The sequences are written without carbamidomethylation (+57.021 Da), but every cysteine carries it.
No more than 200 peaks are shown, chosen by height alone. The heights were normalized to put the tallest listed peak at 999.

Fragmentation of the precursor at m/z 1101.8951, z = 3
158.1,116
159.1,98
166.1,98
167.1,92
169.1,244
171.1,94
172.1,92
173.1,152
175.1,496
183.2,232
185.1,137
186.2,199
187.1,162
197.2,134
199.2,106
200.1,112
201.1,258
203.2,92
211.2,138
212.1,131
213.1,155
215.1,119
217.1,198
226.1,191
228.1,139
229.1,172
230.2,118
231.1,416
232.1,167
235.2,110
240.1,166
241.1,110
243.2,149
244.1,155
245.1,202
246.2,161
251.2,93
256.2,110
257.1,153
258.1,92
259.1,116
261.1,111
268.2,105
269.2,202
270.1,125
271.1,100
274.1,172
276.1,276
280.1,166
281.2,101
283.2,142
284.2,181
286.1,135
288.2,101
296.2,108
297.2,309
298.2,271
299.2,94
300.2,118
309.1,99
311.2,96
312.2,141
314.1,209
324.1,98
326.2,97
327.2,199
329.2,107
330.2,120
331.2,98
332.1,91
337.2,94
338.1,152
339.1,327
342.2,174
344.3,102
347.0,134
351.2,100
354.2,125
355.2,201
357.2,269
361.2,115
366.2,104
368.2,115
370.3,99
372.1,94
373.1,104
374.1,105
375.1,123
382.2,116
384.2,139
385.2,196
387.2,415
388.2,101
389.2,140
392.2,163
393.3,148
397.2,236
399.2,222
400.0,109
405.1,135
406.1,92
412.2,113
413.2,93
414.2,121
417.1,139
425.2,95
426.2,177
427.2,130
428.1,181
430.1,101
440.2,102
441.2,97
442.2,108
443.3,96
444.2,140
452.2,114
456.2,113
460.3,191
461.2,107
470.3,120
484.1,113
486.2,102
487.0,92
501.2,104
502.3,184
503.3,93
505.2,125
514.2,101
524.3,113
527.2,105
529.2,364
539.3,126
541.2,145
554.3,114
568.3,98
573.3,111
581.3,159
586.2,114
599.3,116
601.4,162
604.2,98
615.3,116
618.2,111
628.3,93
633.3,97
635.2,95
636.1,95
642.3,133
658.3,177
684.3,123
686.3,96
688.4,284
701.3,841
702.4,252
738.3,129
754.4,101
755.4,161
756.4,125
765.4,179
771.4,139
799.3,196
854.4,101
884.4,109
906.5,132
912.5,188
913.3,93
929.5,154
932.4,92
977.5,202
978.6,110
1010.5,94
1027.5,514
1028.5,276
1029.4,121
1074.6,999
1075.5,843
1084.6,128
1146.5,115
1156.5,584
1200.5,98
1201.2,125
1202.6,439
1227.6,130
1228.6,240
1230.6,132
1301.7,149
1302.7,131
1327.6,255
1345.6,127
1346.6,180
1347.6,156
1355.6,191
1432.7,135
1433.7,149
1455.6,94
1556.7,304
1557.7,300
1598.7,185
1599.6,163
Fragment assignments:
  175.1 y1 +R
  274.1 y2 +V
  387.2 y3 +I
  502.3 y4 +D
  615.3 y5 +L
  906.5 y8 +GAY
  977.5 y9 +A
  1074.6 y10 +P
  1202.6 y11 +K
  1301.7 y12 +V
  201.1 b2 +EA
  314.1 b3 +I
  470.3 b4 +R
  599.3 b5 +E
  686.3 b6 +S
  799.3 b7 +L
  912.5 b8 +L
  1027.5 b9 +D
  1156.5 b10 +E
  1227.6 b11 +A
  1355.6 b12 +Q
  1598.7 b15 +GAD
  256.2 y2-H2O
  296.2 b3-H2O
  581.3 b5-H2O
  1010.5 b9-NH3
  173.1 a2
  1556.7 b29-H2O++ or b29-NH3++
  388.2 y3 isotope
  913.3 b8 isotope
  978.6 y9 isotope
  1028.5 b9 isotope
  1075.5 y10 isotope
  1302.7 y12 isotope
  1599.6 b15 isotope
Suggested sequence: EAIRESLLDEAQGADCLMVKPAGAYLDIVR (confidence 0.99)
Molecular formula: C142H235N39O47S2
Monoisotopic mass: 3302.6639 Da
Error: -0.1 ppm
Share of listed intensity explained: 27%
Bond coverage: 22 of 29
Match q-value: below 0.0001
Protein: Delta-aminolevulinic acid dehydratase (hemB, P0ACB2)
Residues: 228-257
Protein's organism: Escherichia coli
Observed mass: 3302.663 Da

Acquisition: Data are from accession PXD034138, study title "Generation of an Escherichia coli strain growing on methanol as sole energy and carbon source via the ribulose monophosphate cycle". Organism: Escherichia coli. The sample: material: cells. Cleavage enzyme: trypsin. Instrument = Orbitrap Fusion Lumos. Fragment masses are of low resolution, good to about 0.5 m/z.